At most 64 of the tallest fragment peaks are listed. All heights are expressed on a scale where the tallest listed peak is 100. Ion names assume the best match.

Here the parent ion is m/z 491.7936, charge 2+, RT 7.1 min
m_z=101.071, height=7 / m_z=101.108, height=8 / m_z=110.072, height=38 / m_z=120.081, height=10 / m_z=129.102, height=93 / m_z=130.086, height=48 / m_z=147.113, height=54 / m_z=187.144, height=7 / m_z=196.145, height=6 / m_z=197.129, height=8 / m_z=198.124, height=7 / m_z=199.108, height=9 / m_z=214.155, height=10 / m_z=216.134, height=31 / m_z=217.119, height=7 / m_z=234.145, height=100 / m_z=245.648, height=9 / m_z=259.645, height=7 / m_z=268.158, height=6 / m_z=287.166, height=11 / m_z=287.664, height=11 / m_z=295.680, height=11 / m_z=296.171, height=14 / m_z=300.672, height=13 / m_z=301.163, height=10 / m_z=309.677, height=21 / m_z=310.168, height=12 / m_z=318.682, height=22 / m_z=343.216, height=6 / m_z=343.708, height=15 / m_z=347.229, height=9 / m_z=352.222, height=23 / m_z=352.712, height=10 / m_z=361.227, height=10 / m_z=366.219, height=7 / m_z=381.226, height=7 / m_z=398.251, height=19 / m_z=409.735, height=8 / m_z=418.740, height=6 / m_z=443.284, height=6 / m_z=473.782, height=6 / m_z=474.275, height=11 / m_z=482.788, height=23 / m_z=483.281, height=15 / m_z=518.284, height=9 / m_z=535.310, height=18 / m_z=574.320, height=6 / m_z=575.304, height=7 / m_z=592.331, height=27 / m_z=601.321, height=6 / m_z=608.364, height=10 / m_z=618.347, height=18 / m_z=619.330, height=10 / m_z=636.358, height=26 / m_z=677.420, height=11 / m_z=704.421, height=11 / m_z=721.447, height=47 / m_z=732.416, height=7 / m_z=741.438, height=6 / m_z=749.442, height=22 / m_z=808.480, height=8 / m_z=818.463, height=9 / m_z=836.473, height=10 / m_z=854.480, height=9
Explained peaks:
147.113: y1 +K
234.145: y2 +S
347.229: y3 +I
741.438: y6 +RHT
398.251: b3 +QLR
535.310: b4 +H
268.158: b4^2+
636.358: b5 +T
318.682: b5^2+
749.442: b6 +I
836.473: b7 +S
418.740: b7^2+
129.102: y1-H2O
130.086: y1-NH3
216.134: y2-H2O
217.119: y2-NH3
381.226: b3-NH3
518.284: b4-NH3
259.645: b4-NH3^2+
618.347: b5-H2O
619.330: b5-NH3
309.677: b5-H2O^2+
310.168: b5-NH3^2+
732.416: b6-NH3
366.219: b6-H2O^2+
818.463: b7-H2O
409.735: b7-H2O^2+
101.071: a1
214.155: a2
608.364: a5
721.447: a6
808.480: a7
482.788: precursor-H2O^2+
483.281: precursor-NH3^2+
101.108: imm. K
110.072: imm. H
Interpretation: QLRHTISK
Confidence: near certain
Modified residues: none | Calculated mass: 981.5720 Da | Share of listed intensity explained: 72% | Cleavages seen: 6 of 7 | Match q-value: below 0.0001 | Organism: Mus musculus | Observed mass: 981.573 Da | Order taken from the database: Q1-L2

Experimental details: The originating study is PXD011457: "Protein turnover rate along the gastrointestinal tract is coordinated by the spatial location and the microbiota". Species sampled: Mus musculus. Sample details: fraction: SAX fraction pH 11. The enzyme used for digestion was trypsin. The data were collected using HCD fragmentation.